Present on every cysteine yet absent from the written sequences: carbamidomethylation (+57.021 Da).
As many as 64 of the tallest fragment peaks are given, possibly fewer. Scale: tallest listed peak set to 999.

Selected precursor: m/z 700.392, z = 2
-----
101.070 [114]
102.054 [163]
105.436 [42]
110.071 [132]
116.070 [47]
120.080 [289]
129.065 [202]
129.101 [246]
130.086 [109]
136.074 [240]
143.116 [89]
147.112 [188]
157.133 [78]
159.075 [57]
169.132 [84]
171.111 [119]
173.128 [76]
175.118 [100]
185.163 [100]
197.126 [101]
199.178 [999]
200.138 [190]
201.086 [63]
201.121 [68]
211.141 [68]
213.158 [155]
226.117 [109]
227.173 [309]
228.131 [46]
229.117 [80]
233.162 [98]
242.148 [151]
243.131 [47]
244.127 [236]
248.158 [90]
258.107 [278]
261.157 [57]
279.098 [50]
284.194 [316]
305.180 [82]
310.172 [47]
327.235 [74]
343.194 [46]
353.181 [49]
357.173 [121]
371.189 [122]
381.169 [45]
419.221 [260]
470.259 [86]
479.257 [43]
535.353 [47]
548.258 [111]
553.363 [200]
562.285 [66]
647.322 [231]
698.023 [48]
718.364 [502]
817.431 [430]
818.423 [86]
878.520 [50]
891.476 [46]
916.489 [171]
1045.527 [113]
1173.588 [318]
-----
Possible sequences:
  ILGAEVVAVENGTK | 0.99
Modifications: none; Matched intensity: 55%; Cleavages seen: 11 of 13; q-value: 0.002; Protein: Tryptophan synthase (DASC09_028090, A0AAV5QL85); Protein positions: 442-455; Residues the ladder does not order: A4-E5
Annotated peaks:
ion	m/z
a(2)	199.18
y(7)	718.36
y(8)	817.43
y(12)	1173.59
b(3)	284.19
b(2)	227.17
internal GAE	258.11
y(4)	419.22
y(1)-H2O	129.10
y(6)	647.32
y(1)	147.11
y(9)	916.49
E immonium	102.05
internal LGA	242.15
internal LGAE	371.19
internal GAEV	357.17
y(5)	548.26
y(1)-NH3	130.09
y(2)	248.16
y(3)	305.18

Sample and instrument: Protease used: trypsin. Data acquired on Q Exactive. The peak lists were processed by MaxQuant, which moves fragments of known charge to their 1+ m/z.